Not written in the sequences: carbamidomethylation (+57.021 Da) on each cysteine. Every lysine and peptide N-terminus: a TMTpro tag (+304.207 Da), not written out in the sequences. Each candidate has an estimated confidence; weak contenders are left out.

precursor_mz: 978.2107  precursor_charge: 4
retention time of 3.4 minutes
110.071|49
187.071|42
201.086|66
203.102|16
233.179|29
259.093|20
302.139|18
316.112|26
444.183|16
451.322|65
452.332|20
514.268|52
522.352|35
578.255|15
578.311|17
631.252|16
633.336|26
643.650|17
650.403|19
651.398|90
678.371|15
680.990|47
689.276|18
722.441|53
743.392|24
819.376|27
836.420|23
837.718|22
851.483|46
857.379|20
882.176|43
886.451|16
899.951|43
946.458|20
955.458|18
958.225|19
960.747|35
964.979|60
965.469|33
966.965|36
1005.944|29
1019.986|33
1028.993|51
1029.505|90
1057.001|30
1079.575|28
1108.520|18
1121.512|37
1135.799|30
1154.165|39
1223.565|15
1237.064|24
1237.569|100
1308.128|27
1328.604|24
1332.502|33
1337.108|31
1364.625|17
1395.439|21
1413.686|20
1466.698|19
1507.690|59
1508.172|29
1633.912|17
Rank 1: EGSSEKEEGEQEEGETEAEAEGEEAEAK
Probability correct: 90%
Modified residues: only the fixed ones; Theoretical neutral mass: 3908.8229 Da; Mass error: -2.3 ppm; Backbone bonds with an ion: 11 of 27; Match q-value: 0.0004; From protein: Neurofilament medium polypeptide (NEFM, P07197); Protein positions: 556-583; Measured neutral mass: 3908.814 Da; Order not shown by the fragments: E1-S3, S4-E7, E8-Q11, G14-E17, A18-E19, A20-E23
Assignments: {"316.112": "int(EEG)", "451.322": "y_1", "522.352": "y_2", "578.311": "b_3", "651.398": "y_3", "678.371": "b_7++", "722.441": "y_4", "851.483": "y_5", "899.951": "b_11++", "955.458": "b_12-H2O++", "1019.986": "b_13-H2O++", "1028.993": "b_13++", "1237.064": "b_17++", "1328.604": "b_19-NH3++", "1337.108": "b_19++"}

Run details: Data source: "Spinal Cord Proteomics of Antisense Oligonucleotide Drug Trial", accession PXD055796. The sample was prepared from Homo sapiens. The sample: run type: fraction series; material: spinal cord tissue; extract: high-pH reversed-phase peptide fraction; fraction: 23. Digestion enzyme: trypsin. Run on Orbitrap Astral, fragmented with HCD.